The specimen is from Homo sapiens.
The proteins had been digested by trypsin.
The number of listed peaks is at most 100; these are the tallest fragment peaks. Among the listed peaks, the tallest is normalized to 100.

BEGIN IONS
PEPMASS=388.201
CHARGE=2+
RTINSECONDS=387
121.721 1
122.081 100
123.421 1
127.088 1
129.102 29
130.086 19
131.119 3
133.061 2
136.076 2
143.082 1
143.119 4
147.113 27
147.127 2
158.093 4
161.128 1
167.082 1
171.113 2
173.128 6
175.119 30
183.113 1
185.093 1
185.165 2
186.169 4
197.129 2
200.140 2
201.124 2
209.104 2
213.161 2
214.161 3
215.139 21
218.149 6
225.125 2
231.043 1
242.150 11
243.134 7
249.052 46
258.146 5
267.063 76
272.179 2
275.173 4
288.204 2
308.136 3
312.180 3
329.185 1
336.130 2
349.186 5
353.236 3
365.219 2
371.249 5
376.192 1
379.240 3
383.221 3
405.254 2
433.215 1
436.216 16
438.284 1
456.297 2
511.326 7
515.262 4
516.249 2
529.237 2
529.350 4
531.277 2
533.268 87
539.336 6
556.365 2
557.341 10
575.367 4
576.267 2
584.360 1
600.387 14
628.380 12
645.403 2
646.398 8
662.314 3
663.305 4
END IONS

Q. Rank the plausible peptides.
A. IEPSSSR 0.95

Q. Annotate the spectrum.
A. y1 175.119; y3 349.186; y4 436.216; y5 533.268; y6 662.314; b2 243.134; y1-NH3 158.093; y5-H2O 515.262; y5-NH3 516.249; b2-H2O 225.125; a2 215.139

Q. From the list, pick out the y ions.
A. y1, y3, y4, y5 and y6.

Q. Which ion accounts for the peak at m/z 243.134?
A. The ion observed at m/z 243.134 is b2. It represents the first 2 residues (IE), charge 1+.

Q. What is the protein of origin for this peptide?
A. Basement membrane-specific heparan sulfate proteoglycan core protein (HSPG2, P98160), residues 2831 to 2837.